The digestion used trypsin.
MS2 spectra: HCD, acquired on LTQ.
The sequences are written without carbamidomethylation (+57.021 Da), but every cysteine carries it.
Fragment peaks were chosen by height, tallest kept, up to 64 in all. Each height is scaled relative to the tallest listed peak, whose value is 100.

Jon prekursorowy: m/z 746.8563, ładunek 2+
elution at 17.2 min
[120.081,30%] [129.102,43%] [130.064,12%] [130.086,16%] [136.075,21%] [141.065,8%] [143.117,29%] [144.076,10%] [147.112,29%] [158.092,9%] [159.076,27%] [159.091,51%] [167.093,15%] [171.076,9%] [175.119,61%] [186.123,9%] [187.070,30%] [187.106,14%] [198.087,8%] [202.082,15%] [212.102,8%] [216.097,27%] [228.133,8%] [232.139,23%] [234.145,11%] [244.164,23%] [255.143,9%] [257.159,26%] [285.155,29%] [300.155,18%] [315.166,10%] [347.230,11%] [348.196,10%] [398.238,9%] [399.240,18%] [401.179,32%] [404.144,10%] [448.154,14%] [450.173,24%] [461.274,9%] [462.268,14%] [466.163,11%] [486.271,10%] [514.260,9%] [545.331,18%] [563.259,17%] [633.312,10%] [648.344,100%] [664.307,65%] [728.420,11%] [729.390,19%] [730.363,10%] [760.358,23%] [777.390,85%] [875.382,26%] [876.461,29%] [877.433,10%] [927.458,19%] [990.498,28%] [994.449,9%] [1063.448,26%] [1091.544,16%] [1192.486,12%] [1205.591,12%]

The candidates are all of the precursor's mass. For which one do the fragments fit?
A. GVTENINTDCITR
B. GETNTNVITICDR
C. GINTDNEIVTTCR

Choose B, GETNTNVITICDR.

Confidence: 0.99
Fragment annotation: [(175.119, "y1+"), (450.173, "y3+"), (563.259, "y4+"), (664.307, "y5+"), (777.390, "y6+"), (876.461, "y7+"), (990.498, "y8+"), (1091.544, "y9+"), (1205.591, "y10+"), (187.070, "b2+"), (158.092, "y1-NH3+"), (760.358, "y6-NH3+"), (159.076, "a2+"), (315.166, "int(TNV)")]